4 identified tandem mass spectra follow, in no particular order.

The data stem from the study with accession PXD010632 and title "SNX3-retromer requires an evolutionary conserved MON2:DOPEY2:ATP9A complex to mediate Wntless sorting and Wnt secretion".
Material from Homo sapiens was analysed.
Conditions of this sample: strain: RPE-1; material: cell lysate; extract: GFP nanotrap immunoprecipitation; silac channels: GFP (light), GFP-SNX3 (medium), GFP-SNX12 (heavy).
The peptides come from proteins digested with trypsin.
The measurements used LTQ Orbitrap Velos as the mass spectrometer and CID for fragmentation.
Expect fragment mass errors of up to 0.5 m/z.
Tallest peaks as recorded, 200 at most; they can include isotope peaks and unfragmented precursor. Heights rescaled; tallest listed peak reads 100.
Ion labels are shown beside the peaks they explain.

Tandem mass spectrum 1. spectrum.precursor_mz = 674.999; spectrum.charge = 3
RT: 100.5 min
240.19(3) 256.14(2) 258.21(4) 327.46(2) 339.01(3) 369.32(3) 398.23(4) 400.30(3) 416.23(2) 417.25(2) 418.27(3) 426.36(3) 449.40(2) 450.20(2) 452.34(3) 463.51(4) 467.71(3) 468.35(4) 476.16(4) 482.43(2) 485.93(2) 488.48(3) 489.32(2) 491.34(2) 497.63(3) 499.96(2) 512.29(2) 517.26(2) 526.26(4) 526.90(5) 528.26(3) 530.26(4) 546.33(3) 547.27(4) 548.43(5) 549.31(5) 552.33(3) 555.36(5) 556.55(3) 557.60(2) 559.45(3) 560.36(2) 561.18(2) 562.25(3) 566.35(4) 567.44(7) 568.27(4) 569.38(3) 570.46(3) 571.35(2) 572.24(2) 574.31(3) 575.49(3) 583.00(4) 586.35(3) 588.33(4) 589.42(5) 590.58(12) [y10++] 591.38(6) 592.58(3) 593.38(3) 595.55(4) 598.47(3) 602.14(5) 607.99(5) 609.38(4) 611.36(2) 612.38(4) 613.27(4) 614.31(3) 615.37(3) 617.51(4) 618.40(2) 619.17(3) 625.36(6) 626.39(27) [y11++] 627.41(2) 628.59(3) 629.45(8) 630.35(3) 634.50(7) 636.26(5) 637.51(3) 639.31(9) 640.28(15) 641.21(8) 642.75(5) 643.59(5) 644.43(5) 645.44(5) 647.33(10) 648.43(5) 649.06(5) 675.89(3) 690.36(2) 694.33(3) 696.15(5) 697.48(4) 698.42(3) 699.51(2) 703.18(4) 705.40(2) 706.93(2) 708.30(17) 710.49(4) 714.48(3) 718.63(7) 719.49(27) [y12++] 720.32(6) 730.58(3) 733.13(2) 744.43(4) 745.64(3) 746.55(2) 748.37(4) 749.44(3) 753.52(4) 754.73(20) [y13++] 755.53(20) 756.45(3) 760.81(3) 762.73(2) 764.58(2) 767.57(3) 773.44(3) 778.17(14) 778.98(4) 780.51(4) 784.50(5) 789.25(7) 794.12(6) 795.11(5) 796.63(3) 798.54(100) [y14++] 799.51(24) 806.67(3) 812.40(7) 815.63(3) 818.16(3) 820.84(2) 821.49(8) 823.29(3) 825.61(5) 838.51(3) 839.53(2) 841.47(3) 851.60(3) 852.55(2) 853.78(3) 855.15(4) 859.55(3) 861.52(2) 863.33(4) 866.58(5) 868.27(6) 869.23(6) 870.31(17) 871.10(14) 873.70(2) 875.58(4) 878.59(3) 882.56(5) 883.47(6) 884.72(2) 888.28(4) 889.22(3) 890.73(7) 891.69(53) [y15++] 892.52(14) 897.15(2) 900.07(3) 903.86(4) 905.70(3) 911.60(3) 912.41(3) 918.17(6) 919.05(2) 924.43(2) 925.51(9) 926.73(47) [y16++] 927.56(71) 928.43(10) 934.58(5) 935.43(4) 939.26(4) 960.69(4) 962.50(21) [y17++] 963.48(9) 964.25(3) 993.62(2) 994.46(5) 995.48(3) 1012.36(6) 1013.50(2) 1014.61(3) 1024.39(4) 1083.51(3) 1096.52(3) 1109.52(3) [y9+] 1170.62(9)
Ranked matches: {"VAAWSAWAADQGDFEK(+8.01)PR(+10.01)": "99%"}
Backbone bonds with an ion: 9 of 17 | From protein: Epidermal growth factor receptor kinase substrate 8 (EPS8, Q12929) | Residues: 233-250

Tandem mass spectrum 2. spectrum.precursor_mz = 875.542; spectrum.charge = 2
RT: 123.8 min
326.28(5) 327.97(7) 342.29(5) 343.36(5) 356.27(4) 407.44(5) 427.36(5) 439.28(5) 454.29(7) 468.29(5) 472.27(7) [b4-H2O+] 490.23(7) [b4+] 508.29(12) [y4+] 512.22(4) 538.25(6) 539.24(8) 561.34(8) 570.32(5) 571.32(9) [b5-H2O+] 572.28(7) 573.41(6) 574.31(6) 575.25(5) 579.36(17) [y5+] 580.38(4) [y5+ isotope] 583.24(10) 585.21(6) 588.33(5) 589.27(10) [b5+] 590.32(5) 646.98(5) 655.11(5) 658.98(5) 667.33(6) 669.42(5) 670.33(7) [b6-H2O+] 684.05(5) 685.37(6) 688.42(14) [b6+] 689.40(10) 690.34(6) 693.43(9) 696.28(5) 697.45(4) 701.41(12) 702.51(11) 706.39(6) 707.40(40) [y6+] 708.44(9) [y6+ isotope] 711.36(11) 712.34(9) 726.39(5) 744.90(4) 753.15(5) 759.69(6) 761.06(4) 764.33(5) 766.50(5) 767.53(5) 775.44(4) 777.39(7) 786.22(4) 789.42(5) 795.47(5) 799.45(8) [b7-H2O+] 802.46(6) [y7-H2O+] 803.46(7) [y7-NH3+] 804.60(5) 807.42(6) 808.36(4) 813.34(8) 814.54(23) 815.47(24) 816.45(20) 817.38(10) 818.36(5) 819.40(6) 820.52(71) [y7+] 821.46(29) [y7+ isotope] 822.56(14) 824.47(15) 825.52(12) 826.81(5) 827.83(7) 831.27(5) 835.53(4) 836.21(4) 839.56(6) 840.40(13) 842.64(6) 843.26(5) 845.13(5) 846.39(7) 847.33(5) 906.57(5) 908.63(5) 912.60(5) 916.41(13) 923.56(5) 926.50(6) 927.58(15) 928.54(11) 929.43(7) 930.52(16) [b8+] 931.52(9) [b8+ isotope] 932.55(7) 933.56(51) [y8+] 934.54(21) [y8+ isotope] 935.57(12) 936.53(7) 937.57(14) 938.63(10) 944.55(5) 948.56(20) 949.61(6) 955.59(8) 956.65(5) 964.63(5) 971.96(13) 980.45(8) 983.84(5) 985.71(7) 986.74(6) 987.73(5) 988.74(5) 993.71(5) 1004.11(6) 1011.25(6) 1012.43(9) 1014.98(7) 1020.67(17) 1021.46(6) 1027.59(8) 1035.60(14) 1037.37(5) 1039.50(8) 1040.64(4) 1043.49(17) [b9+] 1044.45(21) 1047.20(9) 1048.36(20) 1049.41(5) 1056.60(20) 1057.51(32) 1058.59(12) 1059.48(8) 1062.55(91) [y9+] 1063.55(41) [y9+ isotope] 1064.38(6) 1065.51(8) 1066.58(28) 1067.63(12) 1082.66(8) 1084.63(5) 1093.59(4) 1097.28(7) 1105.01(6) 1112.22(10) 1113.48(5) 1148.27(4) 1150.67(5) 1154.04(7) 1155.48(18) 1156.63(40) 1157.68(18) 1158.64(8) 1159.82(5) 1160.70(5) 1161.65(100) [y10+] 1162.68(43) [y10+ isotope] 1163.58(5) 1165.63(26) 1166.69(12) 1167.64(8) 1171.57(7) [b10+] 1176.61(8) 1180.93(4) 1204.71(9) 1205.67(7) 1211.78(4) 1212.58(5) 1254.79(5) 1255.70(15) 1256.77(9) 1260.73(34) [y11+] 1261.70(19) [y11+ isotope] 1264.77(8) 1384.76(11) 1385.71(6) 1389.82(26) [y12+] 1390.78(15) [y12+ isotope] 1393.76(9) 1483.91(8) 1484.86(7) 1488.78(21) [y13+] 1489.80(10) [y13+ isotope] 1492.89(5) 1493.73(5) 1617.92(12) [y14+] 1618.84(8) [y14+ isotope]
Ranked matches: {"K(+4.03)EVEVVEIIQATIIR(+6.02)": "99%"}
Backbone bonds with an ion: 11 of 14 | From protein: Major vault protein (MVP, Q14764) | Residues: 155-169

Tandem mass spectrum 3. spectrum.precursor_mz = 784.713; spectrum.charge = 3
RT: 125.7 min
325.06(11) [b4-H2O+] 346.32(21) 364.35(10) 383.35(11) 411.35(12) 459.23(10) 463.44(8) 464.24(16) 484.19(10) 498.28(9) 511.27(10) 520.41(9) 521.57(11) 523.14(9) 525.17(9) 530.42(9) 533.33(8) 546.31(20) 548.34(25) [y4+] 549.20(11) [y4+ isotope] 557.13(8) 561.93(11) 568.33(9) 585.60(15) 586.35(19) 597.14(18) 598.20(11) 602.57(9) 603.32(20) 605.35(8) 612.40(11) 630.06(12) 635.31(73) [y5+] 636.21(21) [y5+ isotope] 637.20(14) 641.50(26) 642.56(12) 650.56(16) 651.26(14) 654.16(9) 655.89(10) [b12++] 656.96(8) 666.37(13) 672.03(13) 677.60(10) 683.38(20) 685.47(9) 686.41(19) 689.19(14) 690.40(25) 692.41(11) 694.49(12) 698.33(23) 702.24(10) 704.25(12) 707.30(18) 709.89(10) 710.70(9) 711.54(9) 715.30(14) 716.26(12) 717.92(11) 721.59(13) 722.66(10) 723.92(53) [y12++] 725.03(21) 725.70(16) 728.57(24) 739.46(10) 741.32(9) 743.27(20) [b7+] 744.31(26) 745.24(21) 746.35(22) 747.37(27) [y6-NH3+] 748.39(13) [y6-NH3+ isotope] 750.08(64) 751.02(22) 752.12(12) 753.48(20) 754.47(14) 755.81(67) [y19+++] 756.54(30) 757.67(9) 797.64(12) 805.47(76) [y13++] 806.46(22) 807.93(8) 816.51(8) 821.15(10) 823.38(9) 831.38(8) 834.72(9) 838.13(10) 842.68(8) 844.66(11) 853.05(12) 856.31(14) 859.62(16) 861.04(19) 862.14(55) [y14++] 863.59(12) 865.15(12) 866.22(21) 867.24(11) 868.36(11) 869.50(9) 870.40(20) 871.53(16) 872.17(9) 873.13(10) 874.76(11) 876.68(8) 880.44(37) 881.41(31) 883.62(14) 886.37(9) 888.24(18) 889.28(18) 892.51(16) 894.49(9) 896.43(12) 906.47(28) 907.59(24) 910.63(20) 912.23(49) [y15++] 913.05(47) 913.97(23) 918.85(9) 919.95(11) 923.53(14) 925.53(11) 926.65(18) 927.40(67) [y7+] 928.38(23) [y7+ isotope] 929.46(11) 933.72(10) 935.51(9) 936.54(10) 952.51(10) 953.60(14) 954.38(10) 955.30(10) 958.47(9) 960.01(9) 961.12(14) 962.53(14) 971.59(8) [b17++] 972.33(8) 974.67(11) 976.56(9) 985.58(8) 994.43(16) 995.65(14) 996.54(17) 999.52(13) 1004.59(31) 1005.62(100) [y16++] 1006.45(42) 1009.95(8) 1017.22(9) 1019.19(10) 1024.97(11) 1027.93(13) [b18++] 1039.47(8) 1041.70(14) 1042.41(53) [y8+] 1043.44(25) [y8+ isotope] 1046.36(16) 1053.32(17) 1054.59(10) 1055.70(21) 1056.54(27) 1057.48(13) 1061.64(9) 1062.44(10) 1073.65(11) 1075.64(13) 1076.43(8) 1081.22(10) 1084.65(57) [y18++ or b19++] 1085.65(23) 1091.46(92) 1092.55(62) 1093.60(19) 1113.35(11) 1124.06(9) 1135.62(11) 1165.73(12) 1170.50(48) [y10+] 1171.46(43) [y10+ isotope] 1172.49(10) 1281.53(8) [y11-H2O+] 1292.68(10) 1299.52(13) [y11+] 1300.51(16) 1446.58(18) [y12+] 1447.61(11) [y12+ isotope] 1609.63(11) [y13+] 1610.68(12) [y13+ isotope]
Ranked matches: {"SPGTWTIYFEGADYESHLLR(+10.01)": "99%"}
Backbone bonds with an ion: 14 of 19 | From protein: Afadin (AFDN, P55196) | Residues: 973-992

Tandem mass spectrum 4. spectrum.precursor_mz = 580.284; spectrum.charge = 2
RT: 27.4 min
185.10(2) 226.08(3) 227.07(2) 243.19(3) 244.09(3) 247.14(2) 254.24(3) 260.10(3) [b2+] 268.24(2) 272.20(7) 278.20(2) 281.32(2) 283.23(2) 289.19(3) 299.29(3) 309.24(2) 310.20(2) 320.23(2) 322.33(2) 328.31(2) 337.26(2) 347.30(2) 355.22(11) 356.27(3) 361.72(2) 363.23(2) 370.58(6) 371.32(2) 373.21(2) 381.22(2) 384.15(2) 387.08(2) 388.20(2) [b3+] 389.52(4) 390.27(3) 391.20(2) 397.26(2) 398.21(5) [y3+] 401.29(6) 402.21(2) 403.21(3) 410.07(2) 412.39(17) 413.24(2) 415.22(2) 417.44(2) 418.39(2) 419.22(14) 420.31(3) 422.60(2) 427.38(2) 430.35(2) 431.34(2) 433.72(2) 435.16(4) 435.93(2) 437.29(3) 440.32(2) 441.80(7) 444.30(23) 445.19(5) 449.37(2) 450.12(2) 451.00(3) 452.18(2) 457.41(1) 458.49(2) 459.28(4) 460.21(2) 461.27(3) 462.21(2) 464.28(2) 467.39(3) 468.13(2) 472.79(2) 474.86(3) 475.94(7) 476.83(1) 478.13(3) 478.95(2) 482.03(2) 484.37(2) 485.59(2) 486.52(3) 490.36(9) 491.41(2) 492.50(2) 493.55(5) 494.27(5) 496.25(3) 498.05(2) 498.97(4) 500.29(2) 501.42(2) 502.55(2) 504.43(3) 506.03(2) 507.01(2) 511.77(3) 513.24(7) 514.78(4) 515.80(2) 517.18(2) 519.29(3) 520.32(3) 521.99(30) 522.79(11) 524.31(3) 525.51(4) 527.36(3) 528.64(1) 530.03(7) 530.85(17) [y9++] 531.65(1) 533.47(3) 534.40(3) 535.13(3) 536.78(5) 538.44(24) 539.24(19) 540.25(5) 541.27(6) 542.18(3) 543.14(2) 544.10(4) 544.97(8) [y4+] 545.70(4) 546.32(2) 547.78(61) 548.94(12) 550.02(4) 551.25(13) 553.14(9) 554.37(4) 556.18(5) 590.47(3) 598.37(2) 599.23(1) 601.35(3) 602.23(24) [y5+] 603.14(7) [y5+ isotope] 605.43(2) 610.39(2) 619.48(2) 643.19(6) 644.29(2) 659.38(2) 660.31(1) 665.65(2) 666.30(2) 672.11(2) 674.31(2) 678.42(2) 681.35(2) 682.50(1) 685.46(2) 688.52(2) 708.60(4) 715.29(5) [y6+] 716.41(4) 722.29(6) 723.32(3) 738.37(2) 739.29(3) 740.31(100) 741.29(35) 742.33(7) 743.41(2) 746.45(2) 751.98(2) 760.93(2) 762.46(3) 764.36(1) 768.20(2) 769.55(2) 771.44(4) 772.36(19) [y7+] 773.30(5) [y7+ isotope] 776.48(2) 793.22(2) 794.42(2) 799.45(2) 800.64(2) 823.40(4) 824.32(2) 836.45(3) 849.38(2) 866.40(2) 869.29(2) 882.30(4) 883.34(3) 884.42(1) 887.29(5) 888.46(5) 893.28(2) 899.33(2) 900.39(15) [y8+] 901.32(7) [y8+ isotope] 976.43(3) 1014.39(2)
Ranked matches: {"VC(+57.02)QGIGM(+15.99)VNR(+10.01)": "99%"}
Backbone bonds with an ion: 7 of 9 | From protein: Peptidyl-prolyl cis-trans isomerase-like 1 (PPIL1, Q9Y3C6) | Residues: 132-141